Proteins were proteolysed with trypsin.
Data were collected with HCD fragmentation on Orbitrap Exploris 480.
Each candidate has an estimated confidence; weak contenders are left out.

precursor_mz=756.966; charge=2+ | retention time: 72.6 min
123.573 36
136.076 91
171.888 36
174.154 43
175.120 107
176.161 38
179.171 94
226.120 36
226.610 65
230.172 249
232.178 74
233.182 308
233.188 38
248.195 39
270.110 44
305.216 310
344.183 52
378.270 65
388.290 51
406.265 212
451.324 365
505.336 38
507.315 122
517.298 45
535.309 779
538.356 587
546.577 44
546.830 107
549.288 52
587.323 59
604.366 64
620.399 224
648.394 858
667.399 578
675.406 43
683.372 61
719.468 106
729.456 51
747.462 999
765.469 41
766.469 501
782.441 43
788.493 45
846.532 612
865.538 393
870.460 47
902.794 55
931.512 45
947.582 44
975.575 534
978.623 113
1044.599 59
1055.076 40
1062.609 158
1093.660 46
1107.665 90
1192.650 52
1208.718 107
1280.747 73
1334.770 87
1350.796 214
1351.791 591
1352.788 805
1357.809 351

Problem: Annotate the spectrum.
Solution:
451.324  y(1) +K(tmtpro)
538.356  y(2) +S
667.399  y(3) +E
766.469  y(4) +V
865.538  y(5) +V
978.623  y(6) +I
1107.665  y(7) +E
406.265  b(1) +(tmtpro)-T
535.309  b(2) +E
648.394  b(3) +I
747.462  b(4) +V
846.532  b(5) +V
975.575  b(6) +E
1062.609  b(7) +S
517.298  b(2)-18
729.456  b(4)-18
1044.599  b(7)-18
378.270  a(1)
507.315  a(2)
620.399  a(3)
719.468  a(4)
947.582  a(6)
305.216  tag ion

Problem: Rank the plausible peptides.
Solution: (tmtpro)-TEIVVESK(tmtpro) (99%)

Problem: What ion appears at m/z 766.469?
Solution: The peak at m/z 766.469 belongs to y(4), i.e. the last 4 residues (VESK), charge 1+.

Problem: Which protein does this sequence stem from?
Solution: Synemin (Synm, Q70IV5), residues 686 to 693.